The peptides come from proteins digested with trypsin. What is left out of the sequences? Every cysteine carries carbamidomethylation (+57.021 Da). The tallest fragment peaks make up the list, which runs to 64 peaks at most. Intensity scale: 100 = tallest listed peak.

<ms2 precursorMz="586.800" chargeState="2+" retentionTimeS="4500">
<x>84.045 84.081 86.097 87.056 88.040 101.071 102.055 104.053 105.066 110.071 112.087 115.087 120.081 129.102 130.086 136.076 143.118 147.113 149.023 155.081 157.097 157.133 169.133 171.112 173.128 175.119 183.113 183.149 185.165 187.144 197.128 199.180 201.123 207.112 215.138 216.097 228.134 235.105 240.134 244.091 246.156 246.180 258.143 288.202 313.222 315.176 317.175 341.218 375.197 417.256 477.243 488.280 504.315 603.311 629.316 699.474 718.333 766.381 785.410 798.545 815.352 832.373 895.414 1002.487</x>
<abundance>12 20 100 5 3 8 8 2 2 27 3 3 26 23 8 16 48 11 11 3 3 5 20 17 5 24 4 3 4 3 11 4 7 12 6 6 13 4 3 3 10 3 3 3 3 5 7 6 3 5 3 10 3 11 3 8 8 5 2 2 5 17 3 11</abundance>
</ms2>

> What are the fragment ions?
84.05 = imm. E-H2O; 86.10 = imm. L/I; 87.06 = imm. N; 88.04 = imm. D; 102.06 = imm. E; 112.09 = imm. R-NH3; 143.12 = a2; 171.11 = b2; 175.12 = y1; 228.13 = b3; 246.16 = y2; 313.22 = a4; 341.22 = b4; 375.20 = y3; 488.28 = y4; 603.31 = y5; 718.33 = y6; 815.35 = y7-NH3; 832.37 = y7; 1002.49 = y9

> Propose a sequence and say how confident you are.
GLGLNDDLEAR (prob. 0.99)